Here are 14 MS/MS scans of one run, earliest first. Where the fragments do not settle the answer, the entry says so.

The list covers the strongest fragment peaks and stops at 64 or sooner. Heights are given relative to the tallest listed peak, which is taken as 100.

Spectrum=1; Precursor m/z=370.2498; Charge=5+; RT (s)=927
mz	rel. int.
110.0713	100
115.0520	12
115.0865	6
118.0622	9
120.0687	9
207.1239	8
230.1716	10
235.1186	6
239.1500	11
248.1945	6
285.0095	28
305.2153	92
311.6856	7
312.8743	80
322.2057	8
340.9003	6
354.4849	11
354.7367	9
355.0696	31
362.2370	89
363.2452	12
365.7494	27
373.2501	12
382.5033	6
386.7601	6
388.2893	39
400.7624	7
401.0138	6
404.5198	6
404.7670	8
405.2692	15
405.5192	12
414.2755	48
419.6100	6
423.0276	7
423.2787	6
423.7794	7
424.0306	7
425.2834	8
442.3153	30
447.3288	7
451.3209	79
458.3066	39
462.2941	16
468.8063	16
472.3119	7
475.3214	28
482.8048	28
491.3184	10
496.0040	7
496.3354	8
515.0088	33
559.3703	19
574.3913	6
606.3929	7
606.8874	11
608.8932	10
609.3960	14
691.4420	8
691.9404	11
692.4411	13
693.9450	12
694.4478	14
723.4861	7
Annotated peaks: 110.0713 -> imm(H) | 207.1239 -> internal PH-CO | 235.1186 -> internal PH | 305.2153 -> intact tag | 322.2057 -> b6+++ | 340.9003 -> y3+++ | 362.2370 -> b1+ | 365.7494 -> b4++ | 373.2501 -> y4+++ | 405.2692 -> b5-H2O++ | 414.2755 -> b5++ | 425.2834 -> y5+++ | 442.3153 -> y2++ | 447.3288 -> a2+ | 451.3209 -> y1+ | 458.3066 -> y6+++ | 475.3214 -> b2+ | 482.8048 -> b6++ | 496.0040 -> y7+++ | 496.3354 -> y7+++ iso1 | 559.3703 -> y4++ | 574.3913 -> b3+
Peptide: (tmtpro)-GLVRPHK(tmtpro)K(tmtpro)
Confidence: strong, 95%
Could also be: -
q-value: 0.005
Order not shown by the fragments: none

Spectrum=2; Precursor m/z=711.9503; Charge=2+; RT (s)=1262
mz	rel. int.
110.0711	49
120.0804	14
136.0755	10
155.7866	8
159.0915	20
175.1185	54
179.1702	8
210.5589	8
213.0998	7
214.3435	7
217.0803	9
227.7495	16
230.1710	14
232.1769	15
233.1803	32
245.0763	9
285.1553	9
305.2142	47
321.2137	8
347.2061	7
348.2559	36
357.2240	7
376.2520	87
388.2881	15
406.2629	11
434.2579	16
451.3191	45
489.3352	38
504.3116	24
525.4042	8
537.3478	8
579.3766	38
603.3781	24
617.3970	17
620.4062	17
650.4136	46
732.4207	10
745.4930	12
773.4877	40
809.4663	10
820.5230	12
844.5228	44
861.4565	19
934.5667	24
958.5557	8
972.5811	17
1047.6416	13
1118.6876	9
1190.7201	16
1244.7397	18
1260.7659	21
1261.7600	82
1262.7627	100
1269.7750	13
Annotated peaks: 305.2142 -> intact tag | 348.2559 -> a1+ | 376.2520 -> b1+ | 451.3191 -> y1+ | 489.3352 -> b2+ | 579.3766 -> y2+ | 617.3970 -> b3+ | 650.4136 -> y3+ | 745.4930 -> a4+ | 773.4877 -> b4+ | 844.5228 -> b5+ | 934.5667 -> y5+ | 972.5811 -> b6+ | 1047.6416 -> y6+
Peptide: (tmtpro)-ALQRAQK(tmtpro)
Confidence: moderate, 65%
Could also be: -

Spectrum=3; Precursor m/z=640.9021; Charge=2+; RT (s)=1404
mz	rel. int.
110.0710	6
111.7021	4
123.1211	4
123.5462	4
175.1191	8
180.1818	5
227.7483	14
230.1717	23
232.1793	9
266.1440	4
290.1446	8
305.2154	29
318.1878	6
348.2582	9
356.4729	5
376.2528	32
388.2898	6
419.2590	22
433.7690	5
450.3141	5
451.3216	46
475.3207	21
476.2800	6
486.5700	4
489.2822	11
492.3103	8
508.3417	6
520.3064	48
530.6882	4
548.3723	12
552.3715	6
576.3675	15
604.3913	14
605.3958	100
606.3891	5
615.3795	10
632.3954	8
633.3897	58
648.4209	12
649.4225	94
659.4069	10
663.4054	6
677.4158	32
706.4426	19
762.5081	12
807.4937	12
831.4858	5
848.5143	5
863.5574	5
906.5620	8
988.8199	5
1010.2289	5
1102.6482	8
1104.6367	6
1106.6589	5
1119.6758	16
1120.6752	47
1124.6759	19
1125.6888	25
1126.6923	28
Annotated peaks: nothing assigned
Peptide: not identified

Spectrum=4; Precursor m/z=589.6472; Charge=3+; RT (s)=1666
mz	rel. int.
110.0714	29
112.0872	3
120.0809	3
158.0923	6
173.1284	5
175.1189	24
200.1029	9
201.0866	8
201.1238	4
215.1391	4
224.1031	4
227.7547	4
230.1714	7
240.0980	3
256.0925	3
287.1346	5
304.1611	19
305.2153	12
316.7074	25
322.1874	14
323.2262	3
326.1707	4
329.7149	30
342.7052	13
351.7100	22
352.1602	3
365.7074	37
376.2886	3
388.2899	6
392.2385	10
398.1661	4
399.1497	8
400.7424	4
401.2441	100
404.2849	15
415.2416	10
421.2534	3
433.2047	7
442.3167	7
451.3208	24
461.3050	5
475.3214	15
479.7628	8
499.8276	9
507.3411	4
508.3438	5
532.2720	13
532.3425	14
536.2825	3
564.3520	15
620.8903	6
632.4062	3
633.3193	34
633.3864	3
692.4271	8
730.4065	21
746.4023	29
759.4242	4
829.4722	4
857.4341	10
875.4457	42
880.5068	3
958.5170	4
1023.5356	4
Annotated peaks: nothing assigned
Peptide: no peptide assigned

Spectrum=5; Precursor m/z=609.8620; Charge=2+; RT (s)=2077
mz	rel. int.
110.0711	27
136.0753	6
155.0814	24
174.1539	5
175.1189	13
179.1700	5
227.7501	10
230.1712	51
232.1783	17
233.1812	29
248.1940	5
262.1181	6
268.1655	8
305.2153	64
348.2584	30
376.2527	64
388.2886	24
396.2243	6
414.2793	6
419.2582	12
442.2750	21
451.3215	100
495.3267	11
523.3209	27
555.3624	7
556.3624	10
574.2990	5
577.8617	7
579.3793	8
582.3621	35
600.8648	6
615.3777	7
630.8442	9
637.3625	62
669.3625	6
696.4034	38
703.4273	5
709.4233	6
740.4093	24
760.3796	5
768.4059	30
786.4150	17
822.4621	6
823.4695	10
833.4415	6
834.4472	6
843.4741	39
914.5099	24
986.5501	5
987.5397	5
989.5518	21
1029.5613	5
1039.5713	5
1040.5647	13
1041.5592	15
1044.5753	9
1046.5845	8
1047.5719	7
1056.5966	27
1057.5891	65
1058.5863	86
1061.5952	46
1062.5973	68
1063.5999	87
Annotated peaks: nothing assigned
Peptide: not identified

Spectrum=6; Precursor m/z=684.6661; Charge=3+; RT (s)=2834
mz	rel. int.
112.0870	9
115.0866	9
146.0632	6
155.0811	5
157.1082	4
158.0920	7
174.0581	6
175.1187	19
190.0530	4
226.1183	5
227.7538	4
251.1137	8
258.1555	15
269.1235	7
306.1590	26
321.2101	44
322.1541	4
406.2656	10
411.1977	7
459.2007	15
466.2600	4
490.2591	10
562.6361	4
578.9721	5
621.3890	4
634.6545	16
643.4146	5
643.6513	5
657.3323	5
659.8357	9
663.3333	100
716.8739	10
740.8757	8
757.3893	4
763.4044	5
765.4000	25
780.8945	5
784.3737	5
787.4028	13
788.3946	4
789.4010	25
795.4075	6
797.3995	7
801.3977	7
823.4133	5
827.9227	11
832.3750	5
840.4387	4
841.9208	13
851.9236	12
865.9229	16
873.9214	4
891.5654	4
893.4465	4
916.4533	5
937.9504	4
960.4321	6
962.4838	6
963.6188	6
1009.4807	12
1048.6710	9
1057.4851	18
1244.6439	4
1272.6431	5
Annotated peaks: 112.0870 -> imm(R-NH3) | 146.0632 -> a1+ | 157.1082 -> y1-H2O+ | 158.0920 -> y1-NH3+ | 174.0581 -> b1+ | 175.1187 -> y1+ | 226.1183 -> internal PGA | 258.1555 -> y2-CH4SO+ | 322.1541 -> y2+ | 459.2007 -> b3+ | 490.2591 -> b8++ | 659.8357 -> b13++ | 663.3333 -> prec-CH4SO+++ | 765.4000 -> y15-CH4SO++ | 784.3737 -> y7-CH4SO+ | 788.3946 -> y15-H2O++ | 797.3995 -> y15++ | 801.3977 -> b15++ | 823.4133 -> b7+ | 865.9229 -> b16++ | 962.4838 -> b8-NH3+ | 1009.4807 -> y10-CH4SO+
Peptide: (ac)-MERPPGLRPGAGGPWEM(ox)R
Confidence: weak, 40%
Could also be: (ac)-M(ox)ERPPGLRPGAGGPWEMR - weak, 40%
The fragments leave the site open.

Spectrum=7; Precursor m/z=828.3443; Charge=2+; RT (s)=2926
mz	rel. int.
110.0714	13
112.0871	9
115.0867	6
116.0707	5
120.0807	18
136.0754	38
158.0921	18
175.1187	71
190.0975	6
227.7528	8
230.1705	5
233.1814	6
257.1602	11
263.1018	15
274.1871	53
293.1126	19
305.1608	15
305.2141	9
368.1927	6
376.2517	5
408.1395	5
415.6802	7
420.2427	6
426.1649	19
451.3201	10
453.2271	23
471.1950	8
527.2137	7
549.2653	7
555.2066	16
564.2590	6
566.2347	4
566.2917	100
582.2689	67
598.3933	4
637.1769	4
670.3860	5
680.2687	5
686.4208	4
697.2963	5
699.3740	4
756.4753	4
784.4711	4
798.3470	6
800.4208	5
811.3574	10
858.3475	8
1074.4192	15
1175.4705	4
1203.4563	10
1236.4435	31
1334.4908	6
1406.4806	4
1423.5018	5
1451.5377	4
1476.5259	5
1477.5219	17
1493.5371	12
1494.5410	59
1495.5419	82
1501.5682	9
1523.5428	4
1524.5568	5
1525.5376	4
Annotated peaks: nothing assigned
Peptide: no reliable match

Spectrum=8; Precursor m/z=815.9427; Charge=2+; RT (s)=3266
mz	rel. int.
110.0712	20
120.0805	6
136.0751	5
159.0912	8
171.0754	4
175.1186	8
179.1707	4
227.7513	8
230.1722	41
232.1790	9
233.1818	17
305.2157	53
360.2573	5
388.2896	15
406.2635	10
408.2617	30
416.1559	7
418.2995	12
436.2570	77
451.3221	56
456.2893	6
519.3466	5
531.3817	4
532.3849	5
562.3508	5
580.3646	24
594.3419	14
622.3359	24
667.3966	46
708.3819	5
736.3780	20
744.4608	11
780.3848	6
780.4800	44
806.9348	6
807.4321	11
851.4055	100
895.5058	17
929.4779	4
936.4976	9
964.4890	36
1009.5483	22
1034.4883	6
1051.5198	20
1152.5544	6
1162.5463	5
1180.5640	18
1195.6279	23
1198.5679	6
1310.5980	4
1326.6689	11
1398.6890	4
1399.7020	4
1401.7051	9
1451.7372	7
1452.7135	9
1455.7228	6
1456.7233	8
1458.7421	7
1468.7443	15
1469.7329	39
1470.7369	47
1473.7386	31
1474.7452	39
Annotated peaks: 159.0912 -> imm(W) | 305.2157 -> intact tag | 408.2617 -> a1+ | 416.1559 -> internal WND | 436.2570 -> b1+ | 451.3221 -> y1+ | 562.3508 -> y2-H2O+ | 580.3646 -> y2+ | 594.3419 -> a2+ | 622.3359 -> b2+ | 667.3966 -> y3+ | 708.3819 -> a3+ | 736.3780 -> b3+ | 780.4800 -> y4+ | 806.9348 -> prec-H2O++ | 807.4321 -> prec-NH3++ | 851.4055 -> b4+ | 895.5058 -> y5+ | 936.4976 -> a5+ | 964.4890 -> b5+ | 1009.5483 -> y6+ | 1034.4883 -> b6-NH3+ | 1051.5198 -> b6+ | 1162.5463 -> b7-H2O+ | 1180.5640 -> b7+ | 1195.6279 -> y7+
Peptide: (tmtpro)-MWNDLSEK(tmtpro)
Confidence: very strong, 99%
Could also be: -
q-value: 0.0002
Order not shown by the fragments: none

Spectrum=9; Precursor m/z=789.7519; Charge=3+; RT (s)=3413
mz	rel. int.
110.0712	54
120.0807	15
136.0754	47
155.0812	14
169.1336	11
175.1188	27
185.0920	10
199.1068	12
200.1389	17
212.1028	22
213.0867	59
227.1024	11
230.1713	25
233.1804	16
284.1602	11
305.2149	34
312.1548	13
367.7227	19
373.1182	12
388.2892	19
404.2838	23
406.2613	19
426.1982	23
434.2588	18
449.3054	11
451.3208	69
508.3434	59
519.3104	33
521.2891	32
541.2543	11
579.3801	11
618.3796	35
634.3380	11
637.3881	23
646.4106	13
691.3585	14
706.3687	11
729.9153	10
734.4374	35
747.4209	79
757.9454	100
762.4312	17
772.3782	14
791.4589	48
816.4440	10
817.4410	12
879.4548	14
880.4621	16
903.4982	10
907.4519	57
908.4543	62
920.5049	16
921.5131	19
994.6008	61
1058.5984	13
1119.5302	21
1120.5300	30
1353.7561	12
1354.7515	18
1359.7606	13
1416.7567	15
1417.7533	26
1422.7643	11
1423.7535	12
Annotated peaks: nothing assigned
Peptide: unassigned

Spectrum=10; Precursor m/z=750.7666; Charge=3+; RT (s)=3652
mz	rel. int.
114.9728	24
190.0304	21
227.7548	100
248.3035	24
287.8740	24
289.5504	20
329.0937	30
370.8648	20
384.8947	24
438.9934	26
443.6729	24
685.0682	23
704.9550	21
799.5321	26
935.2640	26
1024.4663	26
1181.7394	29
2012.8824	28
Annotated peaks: nothing assigned
Peptide: no reliable match

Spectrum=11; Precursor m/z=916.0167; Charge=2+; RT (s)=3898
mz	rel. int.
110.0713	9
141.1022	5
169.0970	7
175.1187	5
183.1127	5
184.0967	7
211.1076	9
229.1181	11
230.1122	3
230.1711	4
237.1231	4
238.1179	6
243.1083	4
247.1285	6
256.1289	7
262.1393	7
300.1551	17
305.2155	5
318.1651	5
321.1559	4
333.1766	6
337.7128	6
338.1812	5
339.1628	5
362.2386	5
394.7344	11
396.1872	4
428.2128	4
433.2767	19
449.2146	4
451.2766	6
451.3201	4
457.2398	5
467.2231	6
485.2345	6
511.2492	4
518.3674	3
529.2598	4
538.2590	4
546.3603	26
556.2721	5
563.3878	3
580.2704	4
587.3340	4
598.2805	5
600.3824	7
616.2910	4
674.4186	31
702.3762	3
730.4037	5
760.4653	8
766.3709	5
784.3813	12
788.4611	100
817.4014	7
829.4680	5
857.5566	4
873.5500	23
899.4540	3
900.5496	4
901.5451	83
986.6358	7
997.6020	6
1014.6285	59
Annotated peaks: nothing assigned
Peptide: no peptide assigned

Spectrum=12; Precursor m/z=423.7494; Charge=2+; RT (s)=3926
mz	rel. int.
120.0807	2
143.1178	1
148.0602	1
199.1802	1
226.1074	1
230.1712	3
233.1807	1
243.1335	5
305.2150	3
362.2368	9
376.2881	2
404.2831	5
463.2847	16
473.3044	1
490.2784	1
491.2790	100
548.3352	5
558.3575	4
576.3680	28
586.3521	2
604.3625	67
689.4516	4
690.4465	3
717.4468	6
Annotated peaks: nothing assigned
Peptide: not identified

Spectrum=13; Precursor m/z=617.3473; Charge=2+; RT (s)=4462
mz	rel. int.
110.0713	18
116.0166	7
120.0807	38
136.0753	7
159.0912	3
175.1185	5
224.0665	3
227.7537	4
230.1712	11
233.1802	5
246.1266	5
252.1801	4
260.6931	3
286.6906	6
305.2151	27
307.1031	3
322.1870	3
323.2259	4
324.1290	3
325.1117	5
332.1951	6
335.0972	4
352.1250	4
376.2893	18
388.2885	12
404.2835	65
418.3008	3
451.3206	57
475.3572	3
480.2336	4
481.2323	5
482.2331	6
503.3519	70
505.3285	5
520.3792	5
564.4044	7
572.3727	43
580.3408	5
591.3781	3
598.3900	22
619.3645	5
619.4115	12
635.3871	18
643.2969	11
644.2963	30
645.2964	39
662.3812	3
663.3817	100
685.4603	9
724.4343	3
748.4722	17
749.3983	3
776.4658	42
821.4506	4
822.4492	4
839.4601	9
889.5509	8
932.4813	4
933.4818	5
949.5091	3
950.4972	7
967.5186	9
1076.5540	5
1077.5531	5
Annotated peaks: nothing assigned
Peptide: no peptide assigned

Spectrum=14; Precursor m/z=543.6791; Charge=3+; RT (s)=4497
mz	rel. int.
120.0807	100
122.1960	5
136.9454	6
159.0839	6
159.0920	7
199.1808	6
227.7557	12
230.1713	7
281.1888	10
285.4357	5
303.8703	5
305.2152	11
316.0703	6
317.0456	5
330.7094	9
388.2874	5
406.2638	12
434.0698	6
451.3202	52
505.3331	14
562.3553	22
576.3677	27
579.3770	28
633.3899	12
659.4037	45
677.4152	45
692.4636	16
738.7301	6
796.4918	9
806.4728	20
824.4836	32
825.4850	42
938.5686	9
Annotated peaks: 120.0807 -> imm(F) | 305.2152 -> intact tag | 406.2638 -> b1+ | 451.3202 -> y1+ | 505.3331 -> b2+ | 562.3553 -> y2-NH3+ | 576.3677 -> b3+ | 579.3770 -> y2+ | 659.4037 -> b4-H2O+ | 677.4152 -> b4+ | 692.4636 -> y3+ | 796.4918 -> a5+ | 806.4728 -> b5-H2O+ | 824.4836 -> b5+
Peptide: (tmtpro)-TVATFILQK(tmtpro)
Confidence: very strong, 99%
Could also be: -
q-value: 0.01
Order not shown by the fragments: none

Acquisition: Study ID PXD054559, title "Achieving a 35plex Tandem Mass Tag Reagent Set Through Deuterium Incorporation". The sample analysed here came from Homo sapiens. Protein digestion was performed with trypsin. Peptides were fragmented with HCD.